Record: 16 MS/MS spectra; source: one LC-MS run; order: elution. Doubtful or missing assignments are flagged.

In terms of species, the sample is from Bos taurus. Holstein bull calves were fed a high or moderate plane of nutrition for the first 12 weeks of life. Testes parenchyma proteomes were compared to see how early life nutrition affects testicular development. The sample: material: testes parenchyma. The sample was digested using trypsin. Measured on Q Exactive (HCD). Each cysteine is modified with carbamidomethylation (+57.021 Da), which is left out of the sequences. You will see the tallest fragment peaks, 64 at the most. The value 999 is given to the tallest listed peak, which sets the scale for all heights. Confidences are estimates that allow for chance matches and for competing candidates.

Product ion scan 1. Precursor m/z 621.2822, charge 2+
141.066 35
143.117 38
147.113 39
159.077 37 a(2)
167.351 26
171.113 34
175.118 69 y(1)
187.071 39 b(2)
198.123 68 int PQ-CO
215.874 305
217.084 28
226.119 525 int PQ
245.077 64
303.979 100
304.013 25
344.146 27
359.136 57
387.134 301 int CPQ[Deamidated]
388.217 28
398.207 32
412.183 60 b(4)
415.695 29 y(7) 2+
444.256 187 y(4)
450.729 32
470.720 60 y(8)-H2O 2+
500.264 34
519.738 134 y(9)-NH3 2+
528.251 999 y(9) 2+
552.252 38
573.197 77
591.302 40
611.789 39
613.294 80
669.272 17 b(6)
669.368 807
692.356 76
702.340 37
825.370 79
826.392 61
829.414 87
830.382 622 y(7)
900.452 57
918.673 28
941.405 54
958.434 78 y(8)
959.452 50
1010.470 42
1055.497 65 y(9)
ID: ADPQCPQ[Deamidated]PATR, probability 95%
Backbone bonds with an ion: 6 of 10; Order taken from the database: A1-D2, C5-P6, P8-T10

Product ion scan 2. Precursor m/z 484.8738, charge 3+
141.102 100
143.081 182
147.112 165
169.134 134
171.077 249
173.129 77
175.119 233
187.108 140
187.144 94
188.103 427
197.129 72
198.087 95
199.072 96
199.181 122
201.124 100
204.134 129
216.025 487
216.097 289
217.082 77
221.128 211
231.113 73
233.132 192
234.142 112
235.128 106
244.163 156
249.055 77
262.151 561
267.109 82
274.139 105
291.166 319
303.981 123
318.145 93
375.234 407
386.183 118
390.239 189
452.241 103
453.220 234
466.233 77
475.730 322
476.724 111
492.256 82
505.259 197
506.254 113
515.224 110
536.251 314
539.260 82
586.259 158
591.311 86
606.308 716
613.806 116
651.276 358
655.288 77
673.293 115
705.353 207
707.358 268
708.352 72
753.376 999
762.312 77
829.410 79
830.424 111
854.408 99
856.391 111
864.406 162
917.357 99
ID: unknown

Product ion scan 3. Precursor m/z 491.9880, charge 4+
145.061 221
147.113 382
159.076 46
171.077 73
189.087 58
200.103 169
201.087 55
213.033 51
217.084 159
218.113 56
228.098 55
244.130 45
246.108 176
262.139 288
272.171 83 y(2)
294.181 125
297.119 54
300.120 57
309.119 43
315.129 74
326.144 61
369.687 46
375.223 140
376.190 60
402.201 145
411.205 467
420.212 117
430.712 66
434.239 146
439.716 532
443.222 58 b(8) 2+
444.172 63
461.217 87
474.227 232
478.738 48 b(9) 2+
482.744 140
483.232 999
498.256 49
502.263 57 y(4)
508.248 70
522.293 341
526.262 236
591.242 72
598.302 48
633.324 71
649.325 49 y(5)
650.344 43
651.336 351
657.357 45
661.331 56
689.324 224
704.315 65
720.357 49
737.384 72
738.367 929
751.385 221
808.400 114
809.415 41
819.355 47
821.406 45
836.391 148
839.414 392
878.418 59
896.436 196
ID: RVSHQGYGAETEFTEPR with an M+1 precursor, probability 50%; PMFGKMYFPDVEFDIK with an M+1 precursor, probability 20%; none of these, probability 30%
Different peptides fit this precursor.

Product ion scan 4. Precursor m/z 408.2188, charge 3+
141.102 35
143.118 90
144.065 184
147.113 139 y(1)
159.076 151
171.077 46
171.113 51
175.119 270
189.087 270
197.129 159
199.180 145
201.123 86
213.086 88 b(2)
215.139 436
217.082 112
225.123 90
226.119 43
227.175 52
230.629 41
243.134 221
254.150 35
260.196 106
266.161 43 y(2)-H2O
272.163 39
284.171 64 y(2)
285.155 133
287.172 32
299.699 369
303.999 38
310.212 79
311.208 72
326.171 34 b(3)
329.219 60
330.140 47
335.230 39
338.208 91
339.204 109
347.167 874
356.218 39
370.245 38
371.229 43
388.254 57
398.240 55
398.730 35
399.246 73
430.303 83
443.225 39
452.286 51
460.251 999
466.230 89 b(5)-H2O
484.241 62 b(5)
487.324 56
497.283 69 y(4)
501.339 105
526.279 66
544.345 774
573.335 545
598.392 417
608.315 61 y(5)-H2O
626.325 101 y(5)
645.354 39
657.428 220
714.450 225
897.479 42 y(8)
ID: PDLGTLENVHK, probability 90%
Backbone bonds with an ion: 7 of 10; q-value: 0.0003; Organism: Bos taurus; Order taken from the database: P1-D2, G4-T5, N8-V9

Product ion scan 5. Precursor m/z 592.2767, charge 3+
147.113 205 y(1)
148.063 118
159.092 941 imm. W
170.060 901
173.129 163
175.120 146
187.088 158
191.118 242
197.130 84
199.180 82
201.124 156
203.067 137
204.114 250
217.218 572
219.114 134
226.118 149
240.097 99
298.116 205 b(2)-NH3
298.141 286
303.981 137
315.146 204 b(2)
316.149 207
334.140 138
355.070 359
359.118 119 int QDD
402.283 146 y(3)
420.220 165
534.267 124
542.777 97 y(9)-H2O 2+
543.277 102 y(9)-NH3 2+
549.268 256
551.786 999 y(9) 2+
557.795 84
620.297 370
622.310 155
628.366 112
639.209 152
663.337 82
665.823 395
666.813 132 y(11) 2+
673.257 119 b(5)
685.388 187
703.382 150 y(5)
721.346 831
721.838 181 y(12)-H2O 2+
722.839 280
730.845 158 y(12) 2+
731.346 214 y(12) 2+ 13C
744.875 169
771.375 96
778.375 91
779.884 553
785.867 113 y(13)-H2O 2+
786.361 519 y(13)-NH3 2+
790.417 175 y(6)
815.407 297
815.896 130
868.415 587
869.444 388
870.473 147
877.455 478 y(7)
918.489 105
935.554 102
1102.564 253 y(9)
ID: WQQDDPQSSWDRVK, probability 99%
Backbone bonds with an ion: 8 of 13; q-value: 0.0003; Organism: Bos taurus; Cleavage: one end was not made by the enzyme; Order taken from the database: W1-Q2, P6-Q7, W10-D11, R12-V13

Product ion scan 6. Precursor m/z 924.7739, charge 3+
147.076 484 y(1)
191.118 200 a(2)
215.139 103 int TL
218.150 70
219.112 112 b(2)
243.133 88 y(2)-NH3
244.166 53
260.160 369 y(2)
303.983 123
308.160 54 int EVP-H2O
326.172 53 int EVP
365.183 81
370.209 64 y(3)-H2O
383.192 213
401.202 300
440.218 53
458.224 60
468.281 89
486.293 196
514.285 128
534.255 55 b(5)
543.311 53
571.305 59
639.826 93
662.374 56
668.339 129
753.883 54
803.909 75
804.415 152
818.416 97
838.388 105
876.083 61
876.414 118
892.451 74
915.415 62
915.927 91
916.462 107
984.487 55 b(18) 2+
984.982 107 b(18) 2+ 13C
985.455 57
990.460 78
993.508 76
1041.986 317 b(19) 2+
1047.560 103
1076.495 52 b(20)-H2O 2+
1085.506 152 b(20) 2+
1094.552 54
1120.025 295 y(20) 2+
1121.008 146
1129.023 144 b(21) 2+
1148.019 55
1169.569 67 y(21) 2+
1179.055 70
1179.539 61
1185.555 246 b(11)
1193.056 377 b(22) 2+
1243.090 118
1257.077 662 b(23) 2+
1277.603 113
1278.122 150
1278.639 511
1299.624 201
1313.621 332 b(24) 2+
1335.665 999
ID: AFSEVPDRAPDGRPEETLDSSQQLQ, probability 99%
Backbone bonds with an ion: 11 of 24; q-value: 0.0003; Organism: Bos taurus; Cleavage: one end was not made by the enzyme; Order taken from the database: A1-F2, S3-E4, P6-D11, G12-L18

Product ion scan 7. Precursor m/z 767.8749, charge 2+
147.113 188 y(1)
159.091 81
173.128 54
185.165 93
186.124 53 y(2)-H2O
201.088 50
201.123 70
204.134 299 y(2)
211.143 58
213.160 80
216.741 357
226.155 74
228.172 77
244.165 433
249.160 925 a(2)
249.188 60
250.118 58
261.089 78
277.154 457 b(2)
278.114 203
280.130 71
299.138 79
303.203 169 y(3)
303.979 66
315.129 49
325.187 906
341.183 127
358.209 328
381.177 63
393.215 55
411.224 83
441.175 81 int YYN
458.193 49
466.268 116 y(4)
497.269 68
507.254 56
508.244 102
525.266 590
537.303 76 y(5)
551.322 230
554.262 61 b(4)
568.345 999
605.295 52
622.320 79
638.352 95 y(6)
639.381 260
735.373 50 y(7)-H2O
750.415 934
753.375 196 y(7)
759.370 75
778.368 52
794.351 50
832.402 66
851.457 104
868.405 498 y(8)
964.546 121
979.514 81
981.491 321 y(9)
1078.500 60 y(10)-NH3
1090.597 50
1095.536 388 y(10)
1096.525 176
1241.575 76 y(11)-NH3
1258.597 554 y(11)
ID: LYYNLDDTAYVGK, probability 99%
Backbone bonds with an ion: 11 of 12; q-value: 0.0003; Organism: Bos taurus; Order taken from the database: L1-Y2

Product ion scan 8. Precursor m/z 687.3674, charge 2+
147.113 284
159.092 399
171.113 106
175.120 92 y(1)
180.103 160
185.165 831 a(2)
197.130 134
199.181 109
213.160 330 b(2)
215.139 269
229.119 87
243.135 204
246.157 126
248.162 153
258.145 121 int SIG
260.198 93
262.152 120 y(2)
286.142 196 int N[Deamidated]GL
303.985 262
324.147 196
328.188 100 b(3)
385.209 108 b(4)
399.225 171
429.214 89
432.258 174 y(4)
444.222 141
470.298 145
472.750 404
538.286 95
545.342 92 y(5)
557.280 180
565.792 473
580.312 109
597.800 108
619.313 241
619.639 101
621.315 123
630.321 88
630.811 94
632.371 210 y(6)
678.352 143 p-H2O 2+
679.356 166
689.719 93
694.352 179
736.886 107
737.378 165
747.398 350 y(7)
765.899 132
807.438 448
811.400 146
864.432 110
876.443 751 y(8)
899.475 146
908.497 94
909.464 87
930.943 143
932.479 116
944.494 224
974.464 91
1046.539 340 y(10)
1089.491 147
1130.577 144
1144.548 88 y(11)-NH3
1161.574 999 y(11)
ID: LVN[Deamidated]GLEDSIGLSR, probability 99%
Backbone bonds with an ion: 10 of 12; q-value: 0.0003; Organism: Bos taurus; Order taken from the database: L1-V2, G10-L11

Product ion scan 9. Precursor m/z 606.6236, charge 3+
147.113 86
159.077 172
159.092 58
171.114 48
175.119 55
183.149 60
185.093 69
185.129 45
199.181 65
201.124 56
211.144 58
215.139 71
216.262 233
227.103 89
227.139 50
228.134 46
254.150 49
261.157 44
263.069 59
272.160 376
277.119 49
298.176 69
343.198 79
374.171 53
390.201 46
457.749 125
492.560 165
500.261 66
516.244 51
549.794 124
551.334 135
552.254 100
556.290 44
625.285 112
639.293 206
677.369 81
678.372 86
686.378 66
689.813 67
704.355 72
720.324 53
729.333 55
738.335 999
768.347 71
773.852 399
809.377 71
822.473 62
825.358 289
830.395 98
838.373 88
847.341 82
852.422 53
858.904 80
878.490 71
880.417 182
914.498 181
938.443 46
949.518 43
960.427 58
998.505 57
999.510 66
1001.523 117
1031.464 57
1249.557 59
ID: unknown

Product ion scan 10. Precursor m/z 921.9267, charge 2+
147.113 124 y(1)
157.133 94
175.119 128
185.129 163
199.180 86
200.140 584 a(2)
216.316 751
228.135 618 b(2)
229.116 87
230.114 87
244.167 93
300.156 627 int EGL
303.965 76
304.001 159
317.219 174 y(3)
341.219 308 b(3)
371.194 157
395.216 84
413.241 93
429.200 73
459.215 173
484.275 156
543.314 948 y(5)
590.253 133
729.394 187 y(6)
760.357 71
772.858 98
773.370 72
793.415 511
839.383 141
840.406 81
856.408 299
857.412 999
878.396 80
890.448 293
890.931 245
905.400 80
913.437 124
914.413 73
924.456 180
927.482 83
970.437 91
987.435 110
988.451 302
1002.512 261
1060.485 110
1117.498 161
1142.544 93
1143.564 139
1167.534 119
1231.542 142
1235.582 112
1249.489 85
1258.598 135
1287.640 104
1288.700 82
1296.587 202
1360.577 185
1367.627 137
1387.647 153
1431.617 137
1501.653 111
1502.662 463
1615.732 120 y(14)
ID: NLIDEDGNN[Deamidated]QWPEGLK, probability 35%; NLIDEDGN[Deamidated]NQWPEGLK, probability 30%; NLIDEDGNNQ[Deamidated]WPEGLK, probability 20%; none of these, probability 15%
Too few site-determining ions to place the modification firmly.
Organism: Bos taurus

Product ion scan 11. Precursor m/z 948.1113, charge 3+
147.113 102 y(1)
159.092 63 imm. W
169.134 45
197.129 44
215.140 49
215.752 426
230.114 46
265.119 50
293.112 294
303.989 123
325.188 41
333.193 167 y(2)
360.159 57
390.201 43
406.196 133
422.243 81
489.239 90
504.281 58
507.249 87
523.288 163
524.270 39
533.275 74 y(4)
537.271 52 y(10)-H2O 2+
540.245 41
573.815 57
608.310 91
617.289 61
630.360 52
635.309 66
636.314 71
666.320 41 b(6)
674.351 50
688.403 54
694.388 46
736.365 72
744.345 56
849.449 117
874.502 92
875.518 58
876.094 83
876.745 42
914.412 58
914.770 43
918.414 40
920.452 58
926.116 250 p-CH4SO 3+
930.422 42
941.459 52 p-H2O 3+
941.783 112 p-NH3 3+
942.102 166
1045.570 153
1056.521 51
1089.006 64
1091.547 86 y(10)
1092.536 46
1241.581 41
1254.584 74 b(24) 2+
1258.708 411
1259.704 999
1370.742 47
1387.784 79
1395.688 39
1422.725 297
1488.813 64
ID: VDTVNHM[Oxidation]ADELINSGHSDAATIAEWK with an M+2 precursor, probability 50%; VDTVNHM[Oxidation]ADELIN[Deamidated]SGHSDAATIAEWK with an M+1 precursor, probability 10%; none of these, probability 40%
The 1 Da shift has two readings: isotope or deamidation.

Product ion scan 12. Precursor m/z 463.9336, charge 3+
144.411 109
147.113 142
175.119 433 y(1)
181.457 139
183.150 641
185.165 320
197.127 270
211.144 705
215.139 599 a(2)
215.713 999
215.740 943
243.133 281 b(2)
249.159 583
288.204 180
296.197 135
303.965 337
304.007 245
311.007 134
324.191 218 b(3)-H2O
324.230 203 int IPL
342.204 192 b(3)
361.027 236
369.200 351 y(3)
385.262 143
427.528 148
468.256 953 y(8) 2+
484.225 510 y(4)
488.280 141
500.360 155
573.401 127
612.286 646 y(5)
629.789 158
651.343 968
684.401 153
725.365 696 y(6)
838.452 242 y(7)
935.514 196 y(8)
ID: ELVIPLIQN[Deamidated]GHR, probability 99%
Backbone bonds with an ion: 9 of 11; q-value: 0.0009; Organism: Bos taurus; Order taken from the database: E1-L2, G10-H11

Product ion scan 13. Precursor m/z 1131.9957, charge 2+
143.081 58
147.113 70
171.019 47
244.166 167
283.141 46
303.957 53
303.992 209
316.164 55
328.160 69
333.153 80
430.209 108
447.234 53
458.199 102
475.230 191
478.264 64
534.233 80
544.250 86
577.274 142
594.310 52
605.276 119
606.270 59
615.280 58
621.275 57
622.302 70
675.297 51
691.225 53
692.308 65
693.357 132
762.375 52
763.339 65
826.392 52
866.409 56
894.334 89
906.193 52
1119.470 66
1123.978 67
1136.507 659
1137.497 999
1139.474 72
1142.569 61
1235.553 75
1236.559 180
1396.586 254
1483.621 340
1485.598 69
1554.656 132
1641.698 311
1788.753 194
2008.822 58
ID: unidentified

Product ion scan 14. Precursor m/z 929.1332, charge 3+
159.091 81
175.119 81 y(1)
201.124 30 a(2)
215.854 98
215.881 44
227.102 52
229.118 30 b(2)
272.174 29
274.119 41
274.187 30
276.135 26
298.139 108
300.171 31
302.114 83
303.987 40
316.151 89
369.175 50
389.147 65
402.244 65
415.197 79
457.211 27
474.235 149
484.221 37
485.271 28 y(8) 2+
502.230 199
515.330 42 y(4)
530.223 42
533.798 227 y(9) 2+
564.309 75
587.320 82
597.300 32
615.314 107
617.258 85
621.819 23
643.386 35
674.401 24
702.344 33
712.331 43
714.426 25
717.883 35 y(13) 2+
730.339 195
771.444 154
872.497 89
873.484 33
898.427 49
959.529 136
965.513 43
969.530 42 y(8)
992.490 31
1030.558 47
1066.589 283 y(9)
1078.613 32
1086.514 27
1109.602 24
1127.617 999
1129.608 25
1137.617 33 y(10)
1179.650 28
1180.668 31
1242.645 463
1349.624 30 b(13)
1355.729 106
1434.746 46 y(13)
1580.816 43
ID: EVLDYSTPTTNGAPEAAPPEDINLIR with an M+2 precursor, probability 90%
Backbone bonds with an ion: 7 of 25; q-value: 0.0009; Organism: Bos taurus; Order taken from the database: E1-V2, L3-A13, P14-A16, P19-I22, N23-I25

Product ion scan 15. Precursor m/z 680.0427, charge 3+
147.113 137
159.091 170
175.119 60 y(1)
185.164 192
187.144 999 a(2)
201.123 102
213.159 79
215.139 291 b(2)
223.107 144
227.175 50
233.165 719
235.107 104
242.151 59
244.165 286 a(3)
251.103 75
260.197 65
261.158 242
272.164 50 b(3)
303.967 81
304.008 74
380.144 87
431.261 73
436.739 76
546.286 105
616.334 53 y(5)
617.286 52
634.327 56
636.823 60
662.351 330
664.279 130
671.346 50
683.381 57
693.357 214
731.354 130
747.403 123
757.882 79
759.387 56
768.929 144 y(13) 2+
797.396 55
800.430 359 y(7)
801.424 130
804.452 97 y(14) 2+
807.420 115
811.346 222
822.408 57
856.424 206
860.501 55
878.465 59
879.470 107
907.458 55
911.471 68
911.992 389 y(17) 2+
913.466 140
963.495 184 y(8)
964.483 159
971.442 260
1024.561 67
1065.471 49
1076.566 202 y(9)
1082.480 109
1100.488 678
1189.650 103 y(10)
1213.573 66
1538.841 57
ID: TLGSAAPLHLIYPSVENVR with an M+1 precursor, probability 99%
Backbone bonds with an ion: 10 of 18; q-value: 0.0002; Organism: Bos taurus; Order taken from the database: T1-L2, S4-A5, P7-H9, P13-S14, V15-V18

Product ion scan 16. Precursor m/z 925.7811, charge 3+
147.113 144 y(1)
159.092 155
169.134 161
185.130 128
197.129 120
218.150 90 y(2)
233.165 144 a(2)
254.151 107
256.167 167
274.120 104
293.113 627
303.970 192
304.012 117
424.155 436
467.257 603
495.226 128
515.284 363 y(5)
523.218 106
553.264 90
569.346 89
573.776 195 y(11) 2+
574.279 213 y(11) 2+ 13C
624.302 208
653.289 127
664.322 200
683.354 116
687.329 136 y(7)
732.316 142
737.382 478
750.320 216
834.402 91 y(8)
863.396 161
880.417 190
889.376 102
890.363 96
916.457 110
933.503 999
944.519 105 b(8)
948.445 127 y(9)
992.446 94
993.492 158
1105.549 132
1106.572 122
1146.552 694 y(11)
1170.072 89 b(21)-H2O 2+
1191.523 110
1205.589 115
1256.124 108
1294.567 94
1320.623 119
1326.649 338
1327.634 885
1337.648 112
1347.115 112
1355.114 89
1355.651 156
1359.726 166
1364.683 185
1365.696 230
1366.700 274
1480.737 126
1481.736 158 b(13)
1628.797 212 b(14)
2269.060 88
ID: FIEDARVLYSSEAFPTNFGDPEAAK with an M+1 precursor, probability 90%
Backbone bonds with an ion: 9 of 24; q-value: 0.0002; Organism: Bos taurus; Order taken from the database: F1-L8, Y9-A13, P15-T16, G19-D20, P21-A23